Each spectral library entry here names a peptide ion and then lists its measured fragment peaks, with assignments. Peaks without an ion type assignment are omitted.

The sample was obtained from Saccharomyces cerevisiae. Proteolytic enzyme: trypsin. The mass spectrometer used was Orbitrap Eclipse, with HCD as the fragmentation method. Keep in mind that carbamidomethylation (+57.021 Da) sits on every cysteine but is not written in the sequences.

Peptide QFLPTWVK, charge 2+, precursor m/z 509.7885
```
159.091 12.6% <immonium W>
199.107 3.1% <int(PT)>
246.180 11.9% <y2>
248.139 16.1% <a2>
258.121 12.5% <b2-H2O>
276.133 7.8% <b2>
315.683 34.9% <y5^2>
367.177 7.6% <int(PTW-H2O)>
371.206 16.3% <b3-H2O>
385.186 12.8% <int(PTW)>
389.217 7.6% <b3>
432.257 10.0% <y3>
484.254 9.5% <int(PTWV)>
500.784 65.4% <parent-H2O^2>
533.307 15.8% <y4>
569.304 9.9% <b5-H2O>
612.347 8.6% <y5-H2O>
630.359 100.0% <y5>
743.445 32.3% <y6>
755.388 10.4% <b6-H2O>
854.456 5.7% <b7-H2O>
890.516 8.4% <y7>
```
How sure: confident

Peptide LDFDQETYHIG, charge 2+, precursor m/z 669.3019
```
201.122 49.3% <a2>
229.117 100.0% <b2>
326.180 71.2% <y3>
590.291 46.6% <y5>
719.333 72.3% <y6>
962.416 67.3% <y8>
1109.495 75.2% <y9>
1224.517 61.4% <y10>
```
How sure: confident

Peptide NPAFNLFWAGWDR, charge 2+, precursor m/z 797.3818
```
169.097 5.8% <int(PA)>
175.118 18.9% <y1>
184.107 6.5% <a2>
195.076 13.3% <b2-NH3>
212.102 61.7% <b2>
262.118 3.8% <int(FN)>
265.129 16.6% <b3-H2O>
266.113 28.7% <b3-NH3>
283.140 38.2% <b3>
290.144 5.7% <y2>
316.164 7.0% <int(PAF)>
375.203 5.0% <int(FNL)>
402.213 5.6% <a4>
413.182 14.1% <b4-NH3>
430.209 13.2% <b4>
476.224 5.2% <y3>
527.225 15.9% <b5-NH3>
533.246 28.5% <y4>
543.292 7.6% <int(PAFNL)>
544.252 6.0% <b5>
604.283 44.8% <y5>
629.338 4.0% <a6>
640.309 13.7% <b6-NH3>
657.332 11.6% <b6>
731.842 3.7% <y12-NH3^2>
740.363 12.4% <y12^2>
773.342 4.4% <y6-NH3>
787.375 5.5% <b7-NH3>
788.377 6.8% <parent-H2O^2>
788.872 7.5% <parent-NH3^2>
790.362 59.1% <y6>
937.430 100.0% <y7>
1050.515 43.3% <y8>
1147.523 6.4% <y9-NH3>
1164.556 91.4% <y9>
1294.607 5.2% <y10-NH3>
1295.618 5.2% <y10-NH3 iso1>
1311.625 99.8% <y10>
1382.660 27.9% <y11>
```
How sure: confident

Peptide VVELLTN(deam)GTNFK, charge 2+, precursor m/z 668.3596
```
171.148 56.1% <a2>
197.128 5.6% <int(LT-H2O)>
199.143 50.8% <b2>
201.123 9.6% <int(VE-CO)>
215.138 12.5% <int(LT)>
229.117 16.1% <int(VE)>
243.134 10.5% <int(EL)>
328.186 52.8% <b3>
342.201 19.1% <int(VEL)>
408.225 7.0% <y3>
413.276 5.4% <a4>
441.270 19.6% <b4>
455.285 8.0% <int(VELL)>
566.292 24.1% <y5>
681.318 48.1% <y6>
764.359 8.5% <y7-H2O>
782.366 100.0% <y7>
895.451 61.9% <y8>
1008.534 42.4% <y9>
1119.565 15.1% <y10-H2O>
1137.572 47.4% <y10>
```
How sure: confident